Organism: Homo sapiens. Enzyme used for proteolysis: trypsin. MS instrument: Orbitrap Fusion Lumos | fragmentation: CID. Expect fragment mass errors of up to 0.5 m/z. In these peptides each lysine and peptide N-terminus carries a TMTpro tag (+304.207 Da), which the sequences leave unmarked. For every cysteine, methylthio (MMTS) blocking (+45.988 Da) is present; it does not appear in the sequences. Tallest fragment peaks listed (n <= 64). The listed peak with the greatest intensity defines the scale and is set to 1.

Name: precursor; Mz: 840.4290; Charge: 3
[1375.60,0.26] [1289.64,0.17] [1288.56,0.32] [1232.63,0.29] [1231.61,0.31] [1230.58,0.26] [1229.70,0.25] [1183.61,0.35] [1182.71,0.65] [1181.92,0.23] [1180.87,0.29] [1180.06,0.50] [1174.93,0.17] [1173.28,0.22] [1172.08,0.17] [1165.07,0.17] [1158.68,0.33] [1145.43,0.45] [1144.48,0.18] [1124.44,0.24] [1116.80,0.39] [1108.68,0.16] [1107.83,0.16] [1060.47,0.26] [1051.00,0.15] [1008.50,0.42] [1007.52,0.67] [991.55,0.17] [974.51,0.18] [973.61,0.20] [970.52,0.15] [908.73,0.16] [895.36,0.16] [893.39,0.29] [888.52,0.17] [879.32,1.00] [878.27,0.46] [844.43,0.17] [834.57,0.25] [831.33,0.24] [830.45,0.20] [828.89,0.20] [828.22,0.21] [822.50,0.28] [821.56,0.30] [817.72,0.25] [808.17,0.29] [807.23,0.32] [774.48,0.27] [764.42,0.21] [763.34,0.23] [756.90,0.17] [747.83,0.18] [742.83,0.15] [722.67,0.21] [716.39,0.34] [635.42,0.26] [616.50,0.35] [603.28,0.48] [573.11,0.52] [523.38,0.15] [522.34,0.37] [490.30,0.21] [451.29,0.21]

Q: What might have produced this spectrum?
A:
#1 ANLLQEEEGSHEDFSQLLR	99%

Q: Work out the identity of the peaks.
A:
  490.30 b2
  573.11 y9^2
  603.28 b3
  616.50 y10^2 or y5
  716.39 b4
  747.83 b11-H2O^2
  756.90 b11^2
  763.34 y6
  821.56 b12^2
  834.57 parent-H2O^3
  844.43 b5
  878.27 y7
  879.32 b13^2
  893.39 y15-H2O^2
  973.61 b6
  1007.52 y8
  1008.50 y8 isotope
  1051.00 b16-H2O^2
  1060.47 b16^2
  1116.80 b17^2
  1144.48 y9
  1173.28 b18^2
  1231.61 b8 or y10
  1288.56 y11 or b9
  1375.60 b10

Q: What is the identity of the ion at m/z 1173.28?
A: m/z 1173.28 is labelled b18^2, which refers to the first 18 residues (ANLLQEEEGSHEDFSQLL), charge 2+.

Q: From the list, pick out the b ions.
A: b2, b3, b4, b5, b6, b10, b11, b12, b13, b16, b17 and b18.

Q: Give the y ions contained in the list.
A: y6, y7, y8 and y9.

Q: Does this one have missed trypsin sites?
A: It has none.